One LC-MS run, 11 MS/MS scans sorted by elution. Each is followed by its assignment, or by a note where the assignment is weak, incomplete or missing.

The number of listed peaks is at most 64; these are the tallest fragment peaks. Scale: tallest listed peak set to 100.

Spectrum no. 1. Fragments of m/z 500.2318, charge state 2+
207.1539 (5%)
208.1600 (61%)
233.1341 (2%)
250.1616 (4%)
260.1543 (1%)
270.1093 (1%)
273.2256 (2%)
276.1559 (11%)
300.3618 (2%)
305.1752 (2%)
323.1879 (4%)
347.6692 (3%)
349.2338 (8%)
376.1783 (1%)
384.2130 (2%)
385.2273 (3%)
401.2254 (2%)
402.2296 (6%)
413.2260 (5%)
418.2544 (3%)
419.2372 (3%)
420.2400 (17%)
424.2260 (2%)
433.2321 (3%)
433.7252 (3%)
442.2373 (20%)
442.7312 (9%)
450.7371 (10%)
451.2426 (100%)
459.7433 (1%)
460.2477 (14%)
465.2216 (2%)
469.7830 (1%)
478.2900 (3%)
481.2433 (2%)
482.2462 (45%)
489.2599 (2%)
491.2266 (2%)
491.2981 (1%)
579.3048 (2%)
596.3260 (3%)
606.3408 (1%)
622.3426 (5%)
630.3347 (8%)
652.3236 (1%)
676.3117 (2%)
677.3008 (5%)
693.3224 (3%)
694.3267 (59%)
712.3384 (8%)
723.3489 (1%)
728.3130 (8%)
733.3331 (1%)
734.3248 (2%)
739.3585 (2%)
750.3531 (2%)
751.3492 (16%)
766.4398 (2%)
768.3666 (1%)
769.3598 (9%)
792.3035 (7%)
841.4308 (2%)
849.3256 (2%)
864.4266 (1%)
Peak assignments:
mz,ion
208.1600,y2
233.1341,b2-NH3
250.1616,b2
270.1093,int PDG
305.1752,y3-H2O
323.1879,y3
347.6692,b6-H3PO4++
376.1783,b7-H3PO4++
385.2273,a3
402.2296,y4-H2O
413.2260,b3
420.2400,y4
451.2426,precursor-H3PO4++
482.2462,b4-H3PO4
489.2599,y5-H3PO4
491.2266,precursor-H2O++
579.3048,b5-H3PO4
652.3236,y6-H3PO4
694.3267,b6-H3PO4
739.3585,y7-H3PO4
751.3492,b7-H3PO4
792.3035,b6
849.3256,b7
Leading candidate: R(+6)SYS(ph)PDGK(+4) [near certain, 99%]
Precursor mass error: +2.3 ppm
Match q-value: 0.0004
Organism: Homo sapiens

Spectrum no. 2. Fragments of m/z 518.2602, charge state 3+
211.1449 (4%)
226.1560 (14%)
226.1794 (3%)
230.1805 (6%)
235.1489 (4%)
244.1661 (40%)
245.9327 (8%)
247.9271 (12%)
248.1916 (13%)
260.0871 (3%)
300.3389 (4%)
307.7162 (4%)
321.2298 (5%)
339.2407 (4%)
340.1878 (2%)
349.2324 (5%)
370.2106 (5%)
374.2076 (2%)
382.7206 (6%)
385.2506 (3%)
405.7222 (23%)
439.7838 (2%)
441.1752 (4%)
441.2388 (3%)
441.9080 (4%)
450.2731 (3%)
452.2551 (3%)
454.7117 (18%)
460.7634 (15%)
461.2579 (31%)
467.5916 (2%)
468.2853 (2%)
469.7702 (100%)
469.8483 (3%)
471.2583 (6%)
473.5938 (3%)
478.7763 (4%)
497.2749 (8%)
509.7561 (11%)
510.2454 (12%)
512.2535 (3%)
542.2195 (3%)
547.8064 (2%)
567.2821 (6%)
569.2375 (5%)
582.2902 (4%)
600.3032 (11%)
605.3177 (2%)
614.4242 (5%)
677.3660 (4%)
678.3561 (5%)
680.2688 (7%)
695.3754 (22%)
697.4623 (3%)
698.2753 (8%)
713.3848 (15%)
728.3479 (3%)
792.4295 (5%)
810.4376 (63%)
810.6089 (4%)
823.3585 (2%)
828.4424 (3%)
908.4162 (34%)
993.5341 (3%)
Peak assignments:
mz,ion
230.1805,y2-H2O
248.1916,y2
307.7162,y5++
349.2324,y6-H3PO4++
385.2506,y3
441.1752,b5-H2O
497.2749,y8++
512.2535,precursor-H2O+++
542.2195,b6-H2O
605.3177,y10++
614.4242,y5
697.4623,y6-H3PO4
993.5341,y8
Leading candidate: QASGDTPTT(ph)PK(+4)HPK(+4) [likely, 75%]

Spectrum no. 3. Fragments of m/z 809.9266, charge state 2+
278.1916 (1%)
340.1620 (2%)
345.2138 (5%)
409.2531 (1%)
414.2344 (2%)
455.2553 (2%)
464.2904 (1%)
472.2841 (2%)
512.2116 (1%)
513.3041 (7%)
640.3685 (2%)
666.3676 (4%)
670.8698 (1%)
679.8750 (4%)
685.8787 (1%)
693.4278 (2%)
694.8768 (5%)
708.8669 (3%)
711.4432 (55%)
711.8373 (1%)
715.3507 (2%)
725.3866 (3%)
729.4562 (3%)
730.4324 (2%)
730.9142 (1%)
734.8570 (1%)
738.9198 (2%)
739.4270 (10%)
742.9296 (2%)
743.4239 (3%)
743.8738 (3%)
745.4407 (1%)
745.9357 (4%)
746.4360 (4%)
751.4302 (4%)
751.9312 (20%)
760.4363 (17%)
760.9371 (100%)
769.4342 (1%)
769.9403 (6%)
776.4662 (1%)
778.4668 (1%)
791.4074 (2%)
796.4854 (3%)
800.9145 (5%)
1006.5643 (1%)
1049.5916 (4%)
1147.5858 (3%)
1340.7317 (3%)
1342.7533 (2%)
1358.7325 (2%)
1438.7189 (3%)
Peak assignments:
mz,ion
340.1620,int GPGQ
409.2531,y3
455.2553,b5-NH3
472.2841,b5
666.3676,y12-H3PO4++
670.8698,b13-H3PO4++
694.8768,y13-H3PO4++
715.3507,y12++
725.3866,b8-H3PO4
734.8570,y13-H2O++
743.8738,y13++
760.9371,precursor-H3PO4++
778.4668,y6-H2O
796.4854,y6
800.9145,precursor-H2O++
1049.5916,y9-H3PO4
1147.5858,y9
1340.7317,b13-H3PO4
1438.7189,b13
Leading candidate: K(+4)GPGQPSS(ph)PQR(+6)LDR(+6) [likely, 70%]; or K(+4)GPGQPS(ph)SPQR(+6)LDR(+6) [long shot, 20%]
Organism: Homo sapiens

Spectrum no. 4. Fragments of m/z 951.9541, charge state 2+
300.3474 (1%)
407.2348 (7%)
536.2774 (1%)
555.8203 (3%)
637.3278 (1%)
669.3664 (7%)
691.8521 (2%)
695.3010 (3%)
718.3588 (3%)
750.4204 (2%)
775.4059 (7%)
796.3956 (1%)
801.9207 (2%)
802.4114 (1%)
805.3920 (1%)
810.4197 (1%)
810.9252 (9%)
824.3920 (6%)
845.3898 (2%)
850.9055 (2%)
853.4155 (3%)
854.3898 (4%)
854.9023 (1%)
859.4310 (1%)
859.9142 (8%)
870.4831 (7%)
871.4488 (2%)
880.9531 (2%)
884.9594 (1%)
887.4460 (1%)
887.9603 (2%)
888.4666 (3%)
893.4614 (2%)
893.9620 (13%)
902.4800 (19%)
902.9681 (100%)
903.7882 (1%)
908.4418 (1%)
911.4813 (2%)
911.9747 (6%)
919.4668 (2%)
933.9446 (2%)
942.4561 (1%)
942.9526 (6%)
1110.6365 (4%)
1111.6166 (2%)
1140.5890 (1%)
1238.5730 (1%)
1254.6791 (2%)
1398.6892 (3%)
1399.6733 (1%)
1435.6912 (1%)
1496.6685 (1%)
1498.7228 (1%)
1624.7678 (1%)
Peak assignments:
mz,ion
407.2348,y3
536.2774,y4
555.8203,y9++
637.3278,y5
669.3664,y12-H3PO4++
695.3010,b8-H3PO4
718.3588,y12++
750.4204,y6
775.4059,y14-H3PO4++
810.9252,y15-H3PO4++
824.3920,y14++
850.9055,y15-H2O++
859.9142,y15++
902.9681,precursor-H3PO4++
908.4418,y16++
942.9526,precursor-H2O++
1110.6365,y9
1398.6892,b14-H3PO4
1435.6912,y12
1496.6685,b14
Leading candidate: SPAPDSAS(ph)PTR(+6)LTEPER(+6) [likely, 80%]; or SPAPDS(ph)ASPTR(+6)LTEPER(+6) [long shot, 15%]
Organism: Homo sapiens

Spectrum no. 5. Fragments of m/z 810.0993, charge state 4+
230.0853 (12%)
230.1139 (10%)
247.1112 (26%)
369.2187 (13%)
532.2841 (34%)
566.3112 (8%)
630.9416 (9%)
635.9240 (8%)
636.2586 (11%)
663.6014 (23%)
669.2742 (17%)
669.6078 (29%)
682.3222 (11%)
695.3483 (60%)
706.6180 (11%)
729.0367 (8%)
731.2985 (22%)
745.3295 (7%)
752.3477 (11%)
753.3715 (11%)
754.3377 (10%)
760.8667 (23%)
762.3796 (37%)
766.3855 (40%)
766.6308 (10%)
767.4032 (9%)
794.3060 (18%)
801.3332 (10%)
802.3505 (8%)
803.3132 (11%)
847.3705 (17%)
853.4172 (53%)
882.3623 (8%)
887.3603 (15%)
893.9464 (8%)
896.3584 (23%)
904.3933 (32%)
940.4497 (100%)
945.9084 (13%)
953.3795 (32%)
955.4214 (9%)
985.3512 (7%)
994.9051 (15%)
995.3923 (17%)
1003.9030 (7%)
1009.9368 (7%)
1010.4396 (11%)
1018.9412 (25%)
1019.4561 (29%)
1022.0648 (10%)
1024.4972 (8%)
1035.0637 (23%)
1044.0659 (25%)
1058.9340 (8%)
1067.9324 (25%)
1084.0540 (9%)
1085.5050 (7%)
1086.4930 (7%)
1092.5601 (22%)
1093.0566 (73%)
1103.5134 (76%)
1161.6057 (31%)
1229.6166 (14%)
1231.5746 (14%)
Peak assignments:
mz,ion
230.1139,int TQ
369.2187,y3
532.2841,y4
635.9240,b15+++
636.2586,b15+++ M+1
669.6078,b16+++
695.3483,y5
754.3377,b13-H3PO4++
766.3855,y6
794.3060,b13-H2O++
803.3132,b13++
847.3705,b14-H3PO4++
853.4172,y7
896.3584,b14++
904.3933,b15-H3PO4++
940.4497,y8
953.3795,b15++
985.3512,b8
994.9051,b16-H2O++
995.3923,b16-NH3++
1003.9030,b16++
1018.9412,b17-H3PO4++
1058.9340,b17-H2O++
1067.9324,b17++
1085.5050,y9-H2O
1086.4930,y9-NH3
1103.5134,y9
1231.5746,y10
Leading candidate: SR(+6)S(ph)HSDNDR(+6)PNC(cam)SWNTQYSSAYYTSR(+6) [toss-up, 45%]; or SR(+6)SHS(ph)DNDR(+6)PNC(cam)SWNTQYSSAYYTSR(+6) [long shot, 30%]; or S(ph)R(+6)SHSDNDR(+6)PNC(cam)SWNTQYSSAYYTSR(+6) [long shot, 15%]
Organism: Homo sapiens

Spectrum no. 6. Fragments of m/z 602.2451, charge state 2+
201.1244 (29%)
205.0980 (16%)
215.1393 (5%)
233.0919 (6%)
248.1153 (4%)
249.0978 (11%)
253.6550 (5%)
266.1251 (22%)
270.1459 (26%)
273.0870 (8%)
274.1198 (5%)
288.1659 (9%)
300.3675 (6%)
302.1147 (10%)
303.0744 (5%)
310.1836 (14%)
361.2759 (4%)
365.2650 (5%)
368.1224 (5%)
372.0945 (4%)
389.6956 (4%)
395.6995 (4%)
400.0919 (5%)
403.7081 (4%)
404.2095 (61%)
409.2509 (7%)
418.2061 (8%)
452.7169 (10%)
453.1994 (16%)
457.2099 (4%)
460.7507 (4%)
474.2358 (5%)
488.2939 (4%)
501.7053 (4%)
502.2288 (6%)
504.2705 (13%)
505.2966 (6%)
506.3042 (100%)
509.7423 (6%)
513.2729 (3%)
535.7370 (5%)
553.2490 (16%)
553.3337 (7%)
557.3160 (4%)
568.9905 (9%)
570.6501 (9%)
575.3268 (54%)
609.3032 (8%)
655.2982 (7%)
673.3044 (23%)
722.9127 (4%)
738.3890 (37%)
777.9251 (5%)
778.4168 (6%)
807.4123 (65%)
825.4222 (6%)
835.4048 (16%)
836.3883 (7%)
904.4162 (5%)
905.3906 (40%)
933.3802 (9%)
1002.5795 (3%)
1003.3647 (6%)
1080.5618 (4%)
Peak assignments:
mz,ion
201.1244,b2
253.6550,y4++
270.1459,b3-H3PO4
288.1659,y5-H3PO4++
310.1836,y2
368.1224,b3
409.2509,y3
453.1994,y7-H3PO4++
488.2939,y4-H2O
506.3042,y4
509.7423,y8-H3PO4++
575.3268,y5-H3PO4
655.2982,y5-H2O
673.3044,y5
738.3890,y6-H3PO4
905.3906,y7-H3PO4
1003.3647,y7
Leading candidate: SLS(ph)YS(ph)PVER(+6) [near certain, 99%]
Precursor mass error: +3.3 ppm
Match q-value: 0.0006
Organism: Homo sapiens

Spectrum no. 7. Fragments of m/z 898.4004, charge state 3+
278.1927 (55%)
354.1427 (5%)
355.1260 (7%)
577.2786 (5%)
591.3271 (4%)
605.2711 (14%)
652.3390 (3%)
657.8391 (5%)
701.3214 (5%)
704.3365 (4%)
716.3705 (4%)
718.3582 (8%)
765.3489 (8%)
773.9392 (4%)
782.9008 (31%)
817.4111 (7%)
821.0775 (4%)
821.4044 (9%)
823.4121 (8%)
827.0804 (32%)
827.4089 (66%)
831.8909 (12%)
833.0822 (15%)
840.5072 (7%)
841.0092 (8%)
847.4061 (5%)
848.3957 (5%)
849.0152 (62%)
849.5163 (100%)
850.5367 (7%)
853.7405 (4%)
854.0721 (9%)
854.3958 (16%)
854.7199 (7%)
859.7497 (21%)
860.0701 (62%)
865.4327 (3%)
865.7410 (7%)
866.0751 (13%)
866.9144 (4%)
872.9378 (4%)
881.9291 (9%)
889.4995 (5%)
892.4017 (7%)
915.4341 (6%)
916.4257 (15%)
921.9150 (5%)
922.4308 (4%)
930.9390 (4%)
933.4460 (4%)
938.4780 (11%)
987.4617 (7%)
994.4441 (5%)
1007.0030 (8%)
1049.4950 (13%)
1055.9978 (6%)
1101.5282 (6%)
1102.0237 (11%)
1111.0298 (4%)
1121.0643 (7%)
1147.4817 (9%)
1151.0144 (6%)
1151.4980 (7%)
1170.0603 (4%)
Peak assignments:
mz,ion
278.1927,y2
354.1427,b3-H2O
355.1260,b3-NH3
591.3271,y5
605.2711,b5-NH3
701.3214,b11-NH3++
718.3582,b6-NH3
765.3489,b12-NH3++
782.9008,y13-H3PO4++
823.4121,y7-H3PO4
831.8909,y13++
847.4061,b7-NH3
865.7410,precursor-H3PO4+++
866.0751,precursor-H3PO4+++ M+1
892.4017,precursor-H2O+++
933.4460,b8-H3PO4
987.4617,y16-H3PO4++
1049.4950,y9-H3PO4
1055.9978,y17-H3PO4++
1147.4817,y9
1170.0603,y19-H3PO4++
Leading candidate: QQDLHLES(ph)PQR(+6)QPEYS(ph)PESPR(+6) [toss-up, 55%]; or QQDLHLES(ph)PQR(+6)QPEYSPES(ph)PR(+6) [long shot, 35%]
Organism: Homo sapiens

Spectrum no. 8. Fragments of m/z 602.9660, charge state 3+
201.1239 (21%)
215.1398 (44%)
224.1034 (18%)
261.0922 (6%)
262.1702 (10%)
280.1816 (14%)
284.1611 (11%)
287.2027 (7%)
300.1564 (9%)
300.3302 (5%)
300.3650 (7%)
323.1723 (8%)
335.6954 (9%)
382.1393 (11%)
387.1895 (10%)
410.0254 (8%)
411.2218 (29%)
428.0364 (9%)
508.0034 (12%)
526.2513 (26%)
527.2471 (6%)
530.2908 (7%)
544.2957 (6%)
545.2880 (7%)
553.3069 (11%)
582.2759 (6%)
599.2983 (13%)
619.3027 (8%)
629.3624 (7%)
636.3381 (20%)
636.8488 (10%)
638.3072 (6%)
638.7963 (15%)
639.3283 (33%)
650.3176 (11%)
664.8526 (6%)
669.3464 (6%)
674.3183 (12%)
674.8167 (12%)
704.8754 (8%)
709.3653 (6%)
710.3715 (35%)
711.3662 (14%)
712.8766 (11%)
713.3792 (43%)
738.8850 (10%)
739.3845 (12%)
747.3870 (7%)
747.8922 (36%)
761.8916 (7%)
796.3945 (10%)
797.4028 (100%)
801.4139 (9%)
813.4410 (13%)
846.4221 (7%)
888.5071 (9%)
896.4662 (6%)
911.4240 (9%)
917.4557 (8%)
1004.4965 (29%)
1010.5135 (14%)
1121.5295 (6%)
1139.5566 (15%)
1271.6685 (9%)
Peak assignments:
mz,ion
215.1398,b2
261.0922,int ME
262.1702,y2-H2O
280.1816,y2
284.1611,b3-H3PO4
287.2027,int PGK(+4)
300.1564,int ALD
382.1393,b3
387.1895,int SALD
411.2218,y3
526.2513,y4
530.2908,int PGK(+4)EN
636.3381,y11++
639.3283,y5
650.3176,b6-H2O
664.8526,y12++
704.8754,y13-NH3++
710.3715,y6
713.3792,y13++
747.8922,y14-H3PO4++
797.4028,y7
813.4410,b8-H3PO4
896.4662,y8
911.4240,b8
1010.5135,y9
1139.5566,y10
1271.6685,y11
Leading candidate: TLS(ph)PGK(+4)ENVSALDMEK(+4) [near certain, 99%]
Precursor mass error: +2.2 ppm
Organism: Homo sapiens

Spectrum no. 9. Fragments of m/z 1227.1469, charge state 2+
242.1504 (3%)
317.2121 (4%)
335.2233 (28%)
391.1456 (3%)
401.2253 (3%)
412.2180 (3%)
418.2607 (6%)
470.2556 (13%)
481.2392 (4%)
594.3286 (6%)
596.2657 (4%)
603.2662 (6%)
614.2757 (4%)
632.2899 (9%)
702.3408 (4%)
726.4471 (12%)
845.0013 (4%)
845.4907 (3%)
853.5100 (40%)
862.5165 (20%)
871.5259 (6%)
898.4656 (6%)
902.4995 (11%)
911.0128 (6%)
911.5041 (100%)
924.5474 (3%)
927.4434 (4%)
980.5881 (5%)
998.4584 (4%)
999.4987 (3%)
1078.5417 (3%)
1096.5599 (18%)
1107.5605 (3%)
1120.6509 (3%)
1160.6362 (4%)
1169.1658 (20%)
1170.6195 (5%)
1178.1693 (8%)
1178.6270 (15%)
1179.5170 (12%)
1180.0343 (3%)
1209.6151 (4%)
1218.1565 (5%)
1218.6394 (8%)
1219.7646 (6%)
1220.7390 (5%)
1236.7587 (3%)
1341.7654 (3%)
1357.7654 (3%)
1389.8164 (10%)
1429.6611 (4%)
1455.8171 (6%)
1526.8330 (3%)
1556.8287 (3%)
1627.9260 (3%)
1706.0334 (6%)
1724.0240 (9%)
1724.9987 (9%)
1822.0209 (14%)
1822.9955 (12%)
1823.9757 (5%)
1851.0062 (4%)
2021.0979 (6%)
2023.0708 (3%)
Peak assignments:
mz,ion
242.1504,b3
317.2121,y3-H2O
335.2233,y3
391.1456,int STSD
412.2180,b5-H2O
418.2607,y4-H3PO4
481.2392,int PPTAN
594.3286,int PPTANI
603.2662,y5
614.2757,b7-H2O
632.2899,b7
702.3408,y6
862.5165,y17-H3PO4++
898.4656,y8
902.4995,y17-H2O++
911.5041,y17++
927.4434,b10
999.4987,y9
1078.5417,y10-H2O
1096.5599,y10
1178.1693,precursor-H3PO4++
1218.1565,precursor-H2O++
1218.6394,precursor-NH3++
1341.7654,y12
1455.8171,y13
1526.8330,y14
1724.0240,y17-H3PO4
1822.0209,y17
1851.0062,b19
2021.0979,b21-H3PO4
Leading candidate: GIASTSDPPTANIK(+4)PTPVVST(ph)PSK(+4) [very likely, 95%]
Precursor mass error: +3.7 ppm
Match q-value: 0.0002
Organism: Homo sapiens

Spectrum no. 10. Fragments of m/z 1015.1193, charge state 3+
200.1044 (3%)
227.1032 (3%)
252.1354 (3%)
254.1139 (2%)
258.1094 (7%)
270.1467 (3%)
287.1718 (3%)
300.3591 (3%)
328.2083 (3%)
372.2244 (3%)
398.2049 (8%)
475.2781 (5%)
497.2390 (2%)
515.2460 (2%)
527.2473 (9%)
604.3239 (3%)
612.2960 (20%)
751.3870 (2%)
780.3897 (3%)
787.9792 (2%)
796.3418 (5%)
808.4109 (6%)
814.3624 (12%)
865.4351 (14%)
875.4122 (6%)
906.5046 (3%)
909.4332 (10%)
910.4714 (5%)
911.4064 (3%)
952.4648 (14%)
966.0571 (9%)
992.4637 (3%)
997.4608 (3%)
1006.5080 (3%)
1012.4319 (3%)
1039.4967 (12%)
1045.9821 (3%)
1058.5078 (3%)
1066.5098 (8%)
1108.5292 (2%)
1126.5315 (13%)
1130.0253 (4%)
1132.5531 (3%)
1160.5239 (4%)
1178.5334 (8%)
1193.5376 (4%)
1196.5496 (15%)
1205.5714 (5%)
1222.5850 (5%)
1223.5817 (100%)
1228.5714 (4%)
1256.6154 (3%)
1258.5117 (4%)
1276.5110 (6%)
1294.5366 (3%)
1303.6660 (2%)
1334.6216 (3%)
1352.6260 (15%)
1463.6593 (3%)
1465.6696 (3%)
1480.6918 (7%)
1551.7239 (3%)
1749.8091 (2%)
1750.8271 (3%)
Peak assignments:
mz,ion
200.1044,int AQ
227.1032,int EP
252.1354,int PTA-H2O
258.1094,int QE
270.1467,int PTA
328.2083,y2
398.2049,int PTAQ
475.2781,y3
497.2390,b6-H2O
515.2460,b6
527.2473,int PTAQE
604.3239,y4
612.2960,y11++
751.3870,y5
808.4109,y6
814.3624,b9-H3PO4
865.4351,y7
875.4122,y16++
911.4064,b10-H3PO4
952.4648,y8
1039.4967,y9
1066.5098,y20++
1108.5292,y10-H2O
1126.5315,y10
1196.5496,b13-H3PO4
1205.5714,y11-H2O
1223.5817,y11
1276.5110,b13-H2O
1294.5366,b13
1334.6216,y12-H2O
1352.6260,y12
1463.6593,y13-NH3
1480.6918,y13
1551.7239,y14
1749.8091,y16
1750.8271,y16 M+1
Leading candidate: AIGSGESET(ph)PPSTPTAQEPSSSGGFEFFR(+6) [likely, 70%]; or AIGSGES(ph)ETPPSTPTAQEPSSSGGFEFFR(+6) [long shot, 25%]
Organism: Homo sapiens

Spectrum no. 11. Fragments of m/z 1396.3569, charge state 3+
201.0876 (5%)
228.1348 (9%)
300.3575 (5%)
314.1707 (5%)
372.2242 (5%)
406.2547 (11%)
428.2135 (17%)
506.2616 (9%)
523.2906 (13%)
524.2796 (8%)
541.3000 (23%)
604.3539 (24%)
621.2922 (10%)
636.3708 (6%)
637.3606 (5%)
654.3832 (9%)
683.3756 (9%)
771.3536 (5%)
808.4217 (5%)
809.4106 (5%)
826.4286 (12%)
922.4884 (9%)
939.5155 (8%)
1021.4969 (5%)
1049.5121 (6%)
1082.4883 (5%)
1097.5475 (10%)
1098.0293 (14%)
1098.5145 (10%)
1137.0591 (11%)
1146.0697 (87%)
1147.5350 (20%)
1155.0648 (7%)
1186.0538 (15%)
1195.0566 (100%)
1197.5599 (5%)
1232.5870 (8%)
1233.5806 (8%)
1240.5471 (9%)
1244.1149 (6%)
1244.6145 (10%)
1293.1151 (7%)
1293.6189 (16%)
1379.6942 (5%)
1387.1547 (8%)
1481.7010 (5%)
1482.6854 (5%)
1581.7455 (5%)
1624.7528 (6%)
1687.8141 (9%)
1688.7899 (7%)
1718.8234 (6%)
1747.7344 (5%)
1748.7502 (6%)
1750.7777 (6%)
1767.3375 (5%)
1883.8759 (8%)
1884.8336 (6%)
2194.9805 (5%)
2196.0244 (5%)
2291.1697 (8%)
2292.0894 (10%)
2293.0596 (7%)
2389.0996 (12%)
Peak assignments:
mz,ion
201.0876,b2
228.1348,int LN
314.1707,b3
406.2547,y3
428.2135,b4
506.2616,int PPPVD
523.2906,b5-H2O
524.2796,b5-NH3
541.3000,b5
604.3539,y5
621.2922,int PPPVDD
636.3708,b6-H2O
637.3606,b6-NH3
654.3832,b6
771.3536,y6
808.4217,b8-H2O
809.4106,b8-NH3
826.4286,b8
922.4884,b9-NH3
939.5155,b9
1082.4883,y9
1097.5475,y20-H3PO4++
1146.0697,y21-H3PO4++
1186.0538,y21-H2O++
1195.0566,y21++
1240.5471,y11
1244.1149,y23-H3PO4++
1244.6145,y23-H3PO4++ M+1
1293.1151,y23++
1293.6189,y23++ M+1
1387.1547,y25++
1481.7010,y13
1624.7528,y30++
1767.3375,y33++
2194.9805,y19
2389.0996,y21
Leading candidate: EALNIIGDISTSTVSTPVPPPVDDTWLQSASSHS(ph)PTPQR(+6) [very likely, 85%]
Precursor mass error: +6.8 ppm
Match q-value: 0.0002
Organism: Homo sapiens

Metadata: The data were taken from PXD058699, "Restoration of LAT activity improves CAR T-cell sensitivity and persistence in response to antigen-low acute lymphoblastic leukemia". The sample analysed here came from Homo sapiens. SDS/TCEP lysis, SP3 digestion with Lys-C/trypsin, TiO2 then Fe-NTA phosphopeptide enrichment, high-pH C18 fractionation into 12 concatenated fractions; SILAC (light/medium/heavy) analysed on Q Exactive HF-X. Sample conditions: strain: Jurkat (CD22BBz CAR clone) co-incubated with NALM6; material: cells; time: 15 min co-incubation; extract: phosphopeptides (TiO2 and Fe-NTA enrichment); fraction: high pH fraction 11. Cleaved with trypsin. Acquisition details: instrument Q Exactive HF-X, fragmentation HCD.